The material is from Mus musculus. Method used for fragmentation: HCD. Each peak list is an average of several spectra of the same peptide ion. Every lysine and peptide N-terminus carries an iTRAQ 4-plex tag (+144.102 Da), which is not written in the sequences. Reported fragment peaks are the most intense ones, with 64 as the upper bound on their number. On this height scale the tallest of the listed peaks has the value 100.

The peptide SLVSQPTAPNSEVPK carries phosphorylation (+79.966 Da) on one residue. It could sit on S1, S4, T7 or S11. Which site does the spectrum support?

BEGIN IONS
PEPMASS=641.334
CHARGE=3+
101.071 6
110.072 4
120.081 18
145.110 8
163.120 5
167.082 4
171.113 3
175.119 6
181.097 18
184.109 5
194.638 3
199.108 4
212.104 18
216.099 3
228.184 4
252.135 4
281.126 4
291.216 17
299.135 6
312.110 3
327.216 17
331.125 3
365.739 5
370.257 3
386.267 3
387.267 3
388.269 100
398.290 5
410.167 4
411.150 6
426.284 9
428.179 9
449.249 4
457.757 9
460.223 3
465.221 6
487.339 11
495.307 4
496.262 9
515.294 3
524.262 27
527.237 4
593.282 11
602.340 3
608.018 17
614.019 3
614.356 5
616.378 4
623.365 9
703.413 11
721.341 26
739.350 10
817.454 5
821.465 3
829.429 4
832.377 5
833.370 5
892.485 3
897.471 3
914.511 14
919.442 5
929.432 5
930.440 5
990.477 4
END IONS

The modification is located at S1, i.e. S(+79.97)LVSQPTAPNSEVPK. It is S1, and not S4, that fits b1 at 312.110 and b3 at 524.262. b1 at 312.110, b3 at 524.262 and b5 at 739.350 can be matched with the modification on S1, but not with it on T7. What is seen for y5 at 703.413, b5 at 739.350 and y7 at 914.511 fits S1 and does not fit S11.

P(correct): 0.99
Annotated peaks: 388.269 [y2]; 524.262 [b3]; 721.341 [b5-H2O]; 212.104 [internal-PN]; 181.097 [internal-PT-H2O]; 327.216 [b2-H3PO4]; 291.216 [y1]; 914.511 [y7]; 487.339 [y3]; 593.282 [b4-H2O]; 703.413 [y5]; 739.350 [b5]; 426.284 [b3-H3PO4]; 428.179 [internal-PNSE]; 457.757 [y7++]; 496.262 [a3]; 145.110 [intact tag]; 299.135 [internal-PNS]; 101.071 [imm. Q]; 184.109 [internal-PN-CO]; 919.442 [b7-H2O]; 817.454 [y6]; 990.477 [b8-H2O]; 449.249 [y7-NH3++]; 281.126 [internal-PNS-H2O]; 199.108 [internal-PT]; 616.378 [y4]; 194.638 [y2++]; 312.110 [b1]; 171.113 [internal-PT-CO]; 370.257 [y2-H2O]; 216.099 [internal-SQ]; 331.125 [internal-NSE]